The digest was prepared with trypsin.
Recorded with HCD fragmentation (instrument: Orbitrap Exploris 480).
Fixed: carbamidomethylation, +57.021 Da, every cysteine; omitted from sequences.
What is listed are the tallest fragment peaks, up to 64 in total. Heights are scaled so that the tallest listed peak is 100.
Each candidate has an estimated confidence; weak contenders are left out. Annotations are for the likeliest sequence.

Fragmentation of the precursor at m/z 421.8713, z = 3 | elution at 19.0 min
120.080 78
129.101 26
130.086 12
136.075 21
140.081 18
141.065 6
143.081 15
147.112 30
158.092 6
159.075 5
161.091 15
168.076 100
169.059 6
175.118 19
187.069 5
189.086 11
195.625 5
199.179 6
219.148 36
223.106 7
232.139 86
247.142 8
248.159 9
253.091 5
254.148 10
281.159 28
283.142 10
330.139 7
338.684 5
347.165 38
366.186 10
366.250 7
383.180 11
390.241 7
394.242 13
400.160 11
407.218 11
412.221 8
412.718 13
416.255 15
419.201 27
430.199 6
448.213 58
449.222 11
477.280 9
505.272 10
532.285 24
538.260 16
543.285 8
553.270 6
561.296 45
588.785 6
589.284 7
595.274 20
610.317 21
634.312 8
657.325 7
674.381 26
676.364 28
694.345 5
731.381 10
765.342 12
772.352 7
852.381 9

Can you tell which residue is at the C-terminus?
K = lysine.

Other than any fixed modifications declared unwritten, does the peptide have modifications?
No modification to report.

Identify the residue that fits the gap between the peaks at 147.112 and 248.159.
A difference of 101.047 is observed; it matches threonine (T), residue mass 101.048.

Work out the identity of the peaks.
imm F = 120.08; y1-H2O = 129.10; y1-NH3 = 130.09; imm Y = 136.08; y1 = 147.11; a2 = 161.09; b2 = 189.09; y2 = 248.16; y6++ = 338.68; FDH internal = 400.16; y7++ = 407.22; y9++ = 538.26; y5-H2O = 561.30; y10++ = 588.79; y10++ 13C = 589.28; y6 = 676.36

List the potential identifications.
STFDHPYPATK
Probability: 0.99